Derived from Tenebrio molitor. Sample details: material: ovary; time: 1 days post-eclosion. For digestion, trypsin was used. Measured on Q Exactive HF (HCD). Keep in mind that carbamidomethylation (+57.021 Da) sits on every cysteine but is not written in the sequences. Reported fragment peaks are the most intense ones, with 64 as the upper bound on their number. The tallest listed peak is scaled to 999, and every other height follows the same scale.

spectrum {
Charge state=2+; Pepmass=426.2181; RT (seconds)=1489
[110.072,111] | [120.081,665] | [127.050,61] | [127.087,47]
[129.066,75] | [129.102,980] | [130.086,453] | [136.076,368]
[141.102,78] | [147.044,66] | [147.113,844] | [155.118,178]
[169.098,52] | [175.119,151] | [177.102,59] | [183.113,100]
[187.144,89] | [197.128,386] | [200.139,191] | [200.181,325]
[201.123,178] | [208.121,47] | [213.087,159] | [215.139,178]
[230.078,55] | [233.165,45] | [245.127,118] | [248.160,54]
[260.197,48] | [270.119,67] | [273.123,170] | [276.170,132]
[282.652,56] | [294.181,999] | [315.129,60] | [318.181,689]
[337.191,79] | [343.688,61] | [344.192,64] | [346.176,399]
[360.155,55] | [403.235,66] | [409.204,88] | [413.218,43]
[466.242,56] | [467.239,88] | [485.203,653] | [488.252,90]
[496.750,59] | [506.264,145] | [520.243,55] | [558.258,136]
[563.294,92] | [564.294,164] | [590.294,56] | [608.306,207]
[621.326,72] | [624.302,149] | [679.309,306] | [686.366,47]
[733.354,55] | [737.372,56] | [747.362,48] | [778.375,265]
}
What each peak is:
147.113 → y1
248.160 → y2
624.302 → y5
737.372 → y6
129.102 → y1-H2O
130.086 → y1-NH3
200.139 → a2
120.081 → imm. F
Proposed peptides:
1. NLDNFTK	medium, 80%
2. EIAQDFK picked at isotope +1	very low, 5%
Another sequence also explains some of the peaks.